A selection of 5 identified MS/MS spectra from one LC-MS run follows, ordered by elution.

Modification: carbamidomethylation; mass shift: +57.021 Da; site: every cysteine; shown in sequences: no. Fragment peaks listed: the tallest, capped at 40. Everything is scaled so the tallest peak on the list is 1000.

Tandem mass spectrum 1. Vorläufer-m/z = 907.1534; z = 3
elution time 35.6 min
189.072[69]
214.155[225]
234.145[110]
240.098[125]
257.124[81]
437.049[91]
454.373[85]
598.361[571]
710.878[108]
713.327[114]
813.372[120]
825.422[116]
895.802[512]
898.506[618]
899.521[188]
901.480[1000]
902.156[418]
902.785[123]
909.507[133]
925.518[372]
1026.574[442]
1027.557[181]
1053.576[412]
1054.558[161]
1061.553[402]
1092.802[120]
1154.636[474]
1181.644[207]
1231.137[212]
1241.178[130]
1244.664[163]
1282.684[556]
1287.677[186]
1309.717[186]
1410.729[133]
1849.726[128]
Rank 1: QISLRQAQQQQQQQQGSRPPGLSK (0.90)
Formula: C112H191N41O38; Precursor mass error: +4.0 ppm; Explained intensity: 69%; Organism: Homo sapiens; Neutral mass: 2718.438 Da; Residues the ladder does not order: Q1-R5, Q6-Q8, G16-R18, P19-L22, S23-K24
What each peak is:
189.072[69] <unassigned>
214.155[225] <a2>
234.145[110] <y2>
240.098[125] <unassigned>
257.124[81] <internal-QQ>
437.049[91] <unassigned>
454.373[85] <unassigned>
598.361[571] <b5>
710.878[108] <b12-17^2>
713.327[114] <unassigned>
813.372[120] <unassigned>
825.422[116] <y15-17^2>
895.802[512] <unassigned>
898.506[618] <y9>
899.521[188] <unassigned>
901.480[1000] <precursor-17^3>
902.156[418] <unassigned>
902.785[123] <unassigned>
909.507[133] <unassigned>
925.518[372] <b8>
1026.574[442] <y10>
1027.557[181] <unassigned>
1053.576[412] <b9>
1054.558[161] <unassigned>
1061.553[402] <b18^2>
1092.802[120] <unassigned>
1154.636[474] <y11>
1181.644[207] <b10>
1231.137[212] <y22-17^2>
1241.178[130] <unassigned>
1244.664[163] <unassigned>
1282.684[556] <y12>
1287.677[186] <y23-17^2>
1309.717[186] <b11>
1410.729[133] <y13>
1849.726[128] <unassigned>

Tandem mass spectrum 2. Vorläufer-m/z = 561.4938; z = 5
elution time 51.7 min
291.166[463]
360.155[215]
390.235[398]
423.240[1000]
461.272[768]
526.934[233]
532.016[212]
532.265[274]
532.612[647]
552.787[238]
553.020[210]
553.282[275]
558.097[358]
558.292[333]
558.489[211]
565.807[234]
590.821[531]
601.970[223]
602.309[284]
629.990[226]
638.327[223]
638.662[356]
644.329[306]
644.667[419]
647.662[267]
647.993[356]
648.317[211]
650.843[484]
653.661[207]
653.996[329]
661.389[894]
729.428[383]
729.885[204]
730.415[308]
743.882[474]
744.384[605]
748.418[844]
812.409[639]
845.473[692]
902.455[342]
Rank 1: (+43.01)-AAPFDRRATSLAWHPTHPSTVAVGSK (0.90)
Formula: C124H191N39O36; Precursor mass error: +0.4 ppm; Explained intensity: 58%; Organism: Homo sapiens; Neutral mass: 2802.433 Da; Residues the ladder does not order: A1-A12, P15-H17, T20-V21, G24-K26
What each peak is:
291.166[463] <y3>
360.155[215] <internal-PFD>
390.235[398] <y4>
423.240[1000] <y9^2>
461.272[768] <y5>
526.934[233] <unassigned>
532.016[212] <unassigned>
532.265[274] <unassigned>
532.612[647] <unassigned>
552.787[238] <unassigned>
553.020[210] <unassigned>
553.282[275] <unassigned>
558.097[358] <unassigned>
558.292[333] <unassigned>
558.489[211] <unassigned>
565.807[234] <unassigned>
590.821[531] <y12^2>
601.970[223] <unassigned>
602.309[284] <unassigned>
629.990[226] <unassigned>
638.327[223] <unassigned>
638.662[356] <unassigned>
644.329[306] <unassigned>
644.667[419] <unassigned>
647.662[267] <unassigned>
647.993[356] <unassigned>
648.317[211] <unassigned>
650.843[484] <b12^2>
653.661[207] <b17^3>
653.996[329] <b17^3+i>
661.389[894] <y7>
729.428[383] <unassigned>
729.885[204] <unassigned>
730.415[308] <y8-18>
743.882[474] <b13^2>
744.384[605] <b13^2+i>
748.418[844] <y8>
812.409[639] <b14^2>
845.473[692] <y9>
902.455[342] <b16-18^2>

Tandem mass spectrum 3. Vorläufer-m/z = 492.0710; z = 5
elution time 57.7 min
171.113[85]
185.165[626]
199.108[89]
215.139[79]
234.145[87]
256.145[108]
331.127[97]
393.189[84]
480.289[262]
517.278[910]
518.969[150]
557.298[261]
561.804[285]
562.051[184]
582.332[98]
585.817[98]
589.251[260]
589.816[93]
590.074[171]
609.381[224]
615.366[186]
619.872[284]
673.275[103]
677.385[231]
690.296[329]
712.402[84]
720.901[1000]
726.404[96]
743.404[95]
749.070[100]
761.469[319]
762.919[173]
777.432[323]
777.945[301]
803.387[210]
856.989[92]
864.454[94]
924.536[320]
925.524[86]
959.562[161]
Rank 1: VLCRSQGTLSDLLRNPKPWSK isolated at M+1 (0.90)
Formula: C107H179N33O31S; Explained intensity: 38%; Neutral mass: 2455.319 Da (M+1 peak); Residues the ladder does not order: V1-L9, L12-K17, P18-W19, S20-K21
What each peak is:
171.113[85] <unassigned>
185.165[626] <a2>
199.108[89] <unassigned>
215.139[79] <internal-TL>
234.145[87] <y2>
256.145[108] <b4-18^2>
331.127[97] <unassigned>
393.189[84] <unassigned>
480.289[262] <unassigned>
517.278[910] <y4>
518.969[150] <unassigned>
557.298[261] <unassigned>
561.804[285] <unassigned>
562.051[184] <unassigned>
582.332[98] <unassigned>
585.817[98] <unassigned>
589.251[260] <unassigned>
589.816[93] <unassigned>
590.074[171] <unassigned>
609.381[224] <unassigned>
615.366[186] <unassigned>
619.872[284] <y10^2>
673.275[103] <unassigned>
677.385[231] <y11^2>
690.296[329] <unassigned>
712.402[84] <unassigned>
720.901[1000] <y12^2>
726.404[96] <unassigned>
743.404[95] <unassigned>
749.070[100] <unassigned>
761.469[319] <unassigned>
762.919[173] <unassigned>
777.432[323] <unassigned>
777.945[301] <unassigned>
803.387[210] <unassigned>
856.989[92] <unassigned>
864.454[94] <unassigned>
924.536[320] <unassigned>
925.524[86] <unassigned>
959.562[161] <unassigned>

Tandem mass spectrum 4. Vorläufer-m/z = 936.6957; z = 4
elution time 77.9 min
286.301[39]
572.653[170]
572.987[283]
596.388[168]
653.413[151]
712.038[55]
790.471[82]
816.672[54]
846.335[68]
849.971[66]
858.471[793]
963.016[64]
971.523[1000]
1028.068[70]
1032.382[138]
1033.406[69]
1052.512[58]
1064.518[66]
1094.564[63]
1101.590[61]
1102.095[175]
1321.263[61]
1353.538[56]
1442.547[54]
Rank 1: VDSDDQWGEYSCVFLPEPMGTANIQLHGPPRVK isolated at M+1 (0.85) or something else (0.15)
Formula: C165H248N44O52S2; Explained intensity: 85%; Organism: Homo sapiens; Neutral mass: 3742.754 Da (M+1 peak); Residues the ladder does not order: V1-W7, G8-E9, Y10-V13, P16-E17, P18-L26, P29-K33
What each peak is:
286.301[39] <unassigned>
572.653[170] <y16^3>
572.987[283] <y16^3+i>
596.388[168] <y5>
653.413[151] <y6>
712.038[55] <unassigned>
790.471[82] <y7>
816.672[54] <unassigned>
846.335[68] <b7>
849.971[66] <y16-17^2>
858.471[793] <y16^2>
963.016[64] <y18-17^2>
971.523[1000] <y18^2>
1028.068[70] <y19^2>
1032.382[138] <b9>
1033.406[69] <unassigned>
1052.512[58] <unassigned>
1064.518[66] <unassigned>
1094.564[63] <unassigned>
1101.590[61] <y20^2>
1102.095[175] <y20^2+i>
1321.263[61] <unassigned>
1353.538[56] <unassigned>
1442.547[54] <unassigned>

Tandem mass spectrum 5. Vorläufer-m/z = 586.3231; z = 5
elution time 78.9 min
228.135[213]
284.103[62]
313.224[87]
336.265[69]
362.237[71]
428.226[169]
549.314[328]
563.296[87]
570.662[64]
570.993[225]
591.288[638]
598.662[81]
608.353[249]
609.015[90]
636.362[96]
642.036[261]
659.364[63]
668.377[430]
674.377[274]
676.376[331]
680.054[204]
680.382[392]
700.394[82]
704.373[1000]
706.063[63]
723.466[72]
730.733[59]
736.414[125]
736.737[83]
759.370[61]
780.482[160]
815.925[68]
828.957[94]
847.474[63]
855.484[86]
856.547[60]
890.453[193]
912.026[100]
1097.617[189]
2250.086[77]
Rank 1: (+43.01)-LRDYIWNTLNSGRVVPGYGHAVLRK (0.90)
Formula: C132H207N41O35; Precursor mass error: +3.9 ppm; Explained intensity: 62%; Organism: Homo sapiens; Neutral mass: 2926.579 Da; Residues the ladder does not order: L1-D3, N10-V15, P16-Y18, H20-K25
What each peak is:
228.135[213] <internal-LN>
284.103[62] <unassigned>
313.224[87] <unassigned>
336.265[69] <unassigned>
362.237[71] <y6^2>
428.226[169] <b3>
549.314[328] <y10^2>
563.296[87] <a4>
570.662[64] <y16^3>
570.993[225] <unassigned>
591.288[638] <b4>
598.662[81] <unassigned>
608.353[249] <y17^3>
609.015[90] <unassigned>
636.362[96] <unassigned>
642.036[261] <y18^3>
659.364[63] <unassigned>
668.377[430] <unassigned>
674.377[274] <unassigned>
676.376[331] <a5>
680.054[204] <y19^3>
680.382[392] <unassigned>
700.394[82] <unassigned>
704.373[1000] <b5>
706.063[63] <unassigned>
723.466[72] <y6>
730.733[59] <unassigned>
736.414[125] <unassigned>
736.737[83] <unassigned>
759.370[61] <unassigned>
780.482[160] <y7>
815.925[68] <unassigned>
828.957[94] <unassigned>
847.474[63] <unassigned>
855.484[86] <y16^2>
856.547[60] <unassigned>
890.453[193] <b6>
912.026[100] <y17^2>
1097.617[189] <y10>
2250.086[77] <unassigned>

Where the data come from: Organism: Homo sapiens. Recorded for this sample: strain: U2OS; treatment: hydroxyurea; time: 2 h; extract: His10-SUMO-2 conjugate purification (denaturing). Digestion of the proteins employed trypsin. Which fragmentation method? HCD.